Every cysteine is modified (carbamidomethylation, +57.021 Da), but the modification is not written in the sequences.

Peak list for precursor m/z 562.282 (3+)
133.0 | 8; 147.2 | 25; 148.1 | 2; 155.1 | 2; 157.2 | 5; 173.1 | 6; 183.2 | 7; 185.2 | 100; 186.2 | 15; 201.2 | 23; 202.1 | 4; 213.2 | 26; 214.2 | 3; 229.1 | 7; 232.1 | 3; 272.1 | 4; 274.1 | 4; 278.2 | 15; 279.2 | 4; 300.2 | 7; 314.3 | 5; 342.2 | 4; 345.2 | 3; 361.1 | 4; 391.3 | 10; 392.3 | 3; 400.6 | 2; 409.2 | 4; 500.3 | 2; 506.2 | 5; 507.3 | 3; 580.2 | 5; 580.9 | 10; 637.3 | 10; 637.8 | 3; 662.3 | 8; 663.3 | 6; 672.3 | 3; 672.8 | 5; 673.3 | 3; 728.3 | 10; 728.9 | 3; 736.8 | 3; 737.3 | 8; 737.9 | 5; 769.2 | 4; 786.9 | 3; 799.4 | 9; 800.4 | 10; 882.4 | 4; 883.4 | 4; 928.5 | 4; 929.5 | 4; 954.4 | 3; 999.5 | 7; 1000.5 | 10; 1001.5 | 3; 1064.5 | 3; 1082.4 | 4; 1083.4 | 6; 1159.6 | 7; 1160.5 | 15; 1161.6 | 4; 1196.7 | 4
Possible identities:
#1 LVEALCAEHGVDLMK (very high)
Modified residues: only the fixed ones
Calculated monoisotopic mass: 1683.8324 Da
Explained intensity: 52%
Bond coverage: 12 of 14
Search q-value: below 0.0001
Taxon: Prymnesium parvum
Precursor neutral mass: 1683.824 Da
Labelled peaks: 147.2 y1, 185.2 a2, 213.2 b2, 278.2 y2, 314.3 a3, 342.2 b3, 391.3 y3, 392.3 y3 isotope, 500.3 y9++, 506.2 y4, 580.2 y10++, 637.3 y11++, 662.3 y6, 728.3 y13-NH3++ or y13-H2O++, 737.3 y13++, 799.4 y7, 928.5 y8, 999.5 y9, 1159.6 y10

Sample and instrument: The sample analysed here came from Prymnesium parvum. Experimental condition: strain: 12B1; material: lyophilized cell pellet; extract: tryptic peptides (urea/SDS lysate). Cleavage enzyme: trypsin. Spectra from Orbitrap Fusion, fragmentation method HCD. Fragment tolerance: 0.5 m/z.